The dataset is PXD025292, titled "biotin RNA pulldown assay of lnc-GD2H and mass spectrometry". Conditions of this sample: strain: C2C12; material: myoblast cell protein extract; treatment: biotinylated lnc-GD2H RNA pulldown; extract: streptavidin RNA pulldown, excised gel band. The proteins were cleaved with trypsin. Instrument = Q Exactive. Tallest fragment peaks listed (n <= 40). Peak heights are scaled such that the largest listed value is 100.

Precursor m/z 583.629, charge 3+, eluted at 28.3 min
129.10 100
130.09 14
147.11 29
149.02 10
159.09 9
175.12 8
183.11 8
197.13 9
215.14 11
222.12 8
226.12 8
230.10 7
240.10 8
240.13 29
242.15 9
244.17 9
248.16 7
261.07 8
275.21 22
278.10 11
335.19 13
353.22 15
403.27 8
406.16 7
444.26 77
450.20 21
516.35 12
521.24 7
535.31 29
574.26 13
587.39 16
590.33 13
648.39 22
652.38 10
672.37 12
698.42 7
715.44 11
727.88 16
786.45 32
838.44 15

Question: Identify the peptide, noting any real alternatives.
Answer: C[Methylthio]KQLEEEQQALQKK
Match probability: 99%

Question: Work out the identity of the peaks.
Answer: 129.10 y1-H2O | 130.09 y1-NH3 | 147.11 y1 | 261.07 b2-NH3 | 275.21 y2 | 278.10 b2 | 403.27 y3 | 406.16 b3 | 516.35 y4 | 587.39 y5 | 672.37 y11++ | 698.42 y6-NH3 | 715.44 y6 | 727.88 y12-NH3++

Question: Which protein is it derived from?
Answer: Tropomyosin beta chain (Tpm2, P58774), residues 36 to 49.

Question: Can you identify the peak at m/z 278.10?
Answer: Ion: b2. m/z: 278.10. Corresponds to the first 2 residues (CK), charge 1+.

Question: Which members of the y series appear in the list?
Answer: y1, y2, y3, y4, y5, y6 and y11.